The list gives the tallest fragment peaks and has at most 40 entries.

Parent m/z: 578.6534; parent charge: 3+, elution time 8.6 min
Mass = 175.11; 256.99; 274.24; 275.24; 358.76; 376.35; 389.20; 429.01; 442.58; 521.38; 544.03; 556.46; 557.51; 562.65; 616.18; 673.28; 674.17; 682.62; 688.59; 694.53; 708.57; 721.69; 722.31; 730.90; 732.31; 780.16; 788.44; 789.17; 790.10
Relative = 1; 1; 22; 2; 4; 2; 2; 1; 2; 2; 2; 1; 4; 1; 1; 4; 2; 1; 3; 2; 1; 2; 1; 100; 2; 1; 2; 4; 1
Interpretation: (+229.16)-EK(+229.16)PATTGSDDVR
Conf.: high, 99%
Modified residues: a TMT 6/10/11-plex tag on the N-terminus and a TMT 6/10/11-plex tag on K2
Monoisotopic mass: 1732.9361 Da
Precursor mass error: +1.3 ppm
Share of listed intensity explained: 78%
Backbone bonds with an ion: 4 of 11
From protein: Glucose-6-phosphate 1-dehydrogenase X (G6pdx, Q00612)
Measured neutral mass: 1732.938 Da
Peak identities: b10 2+ at 730.90 | y2 at 274.24 | b2 2+ at 358.76 | b9 2+ at 673.28 | b6 2+ at 544.03 | y3 at 389.20 | y7-NH3 at 732.31

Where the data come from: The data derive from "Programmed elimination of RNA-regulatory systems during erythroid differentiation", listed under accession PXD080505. Species in the dataset: Homo sapiens and Mus musculus. Sample details: material: sorted blood reticulocytes; method: TMT multiplexed, SPS-MS3 with FAIMS; fraction: BPRP fraction 11. The peptides result from digestion with trypsin. How were the ions fragmented? By CID. Fragment masses are of low resolution, good to about 0.5 m/z.